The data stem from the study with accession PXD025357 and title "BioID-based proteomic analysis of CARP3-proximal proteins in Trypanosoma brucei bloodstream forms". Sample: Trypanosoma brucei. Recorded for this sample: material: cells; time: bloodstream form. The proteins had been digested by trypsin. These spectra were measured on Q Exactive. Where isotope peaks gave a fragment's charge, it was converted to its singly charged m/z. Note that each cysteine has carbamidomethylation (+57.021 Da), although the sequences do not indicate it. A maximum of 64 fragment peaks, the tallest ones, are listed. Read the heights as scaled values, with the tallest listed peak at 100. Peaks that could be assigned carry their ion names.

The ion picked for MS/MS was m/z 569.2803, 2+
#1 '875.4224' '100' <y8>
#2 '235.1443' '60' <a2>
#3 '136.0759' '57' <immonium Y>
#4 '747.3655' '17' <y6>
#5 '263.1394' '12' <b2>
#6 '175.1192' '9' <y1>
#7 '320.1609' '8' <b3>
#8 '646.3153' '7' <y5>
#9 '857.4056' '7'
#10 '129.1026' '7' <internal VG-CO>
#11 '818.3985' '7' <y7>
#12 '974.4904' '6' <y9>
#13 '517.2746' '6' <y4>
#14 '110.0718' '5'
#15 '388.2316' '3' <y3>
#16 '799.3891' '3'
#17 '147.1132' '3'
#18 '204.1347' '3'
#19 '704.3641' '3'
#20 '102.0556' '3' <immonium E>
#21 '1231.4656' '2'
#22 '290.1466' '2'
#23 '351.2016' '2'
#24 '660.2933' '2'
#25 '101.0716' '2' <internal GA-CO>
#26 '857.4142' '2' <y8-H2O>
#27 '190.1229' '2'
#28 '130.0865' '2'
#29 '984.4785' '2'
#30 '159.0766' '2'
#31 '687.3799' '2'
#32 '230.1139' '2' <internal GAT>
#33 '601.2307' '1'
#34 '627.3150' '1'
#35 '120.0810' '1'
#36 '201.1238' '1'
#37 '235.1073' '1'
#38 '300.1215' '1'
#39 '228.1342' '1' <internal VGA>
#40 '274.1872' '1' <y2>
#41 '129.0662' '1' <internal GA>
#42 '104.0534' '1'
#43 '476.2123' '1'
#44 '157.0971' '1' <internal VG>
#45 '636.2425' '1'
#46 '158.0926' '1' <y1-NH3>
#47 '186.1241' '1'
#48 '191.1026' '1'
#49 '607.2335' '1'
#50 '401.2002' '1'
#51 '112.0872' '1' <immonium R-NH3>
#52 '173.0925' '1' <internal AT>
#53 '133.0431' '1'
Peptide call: YVGATEENVR
ID confidence: almost certain
Modified residues: none; Elemental formula: C48H76N14O18; Calculated monoisotopic mass: 1136.5462 Da; Mass error: -0.1 ppm; Intensity explained: 85%; Bond coverage: 9 of 9; Taxon: Trypanosoma brucei; Neutral mass: 1136.546 Da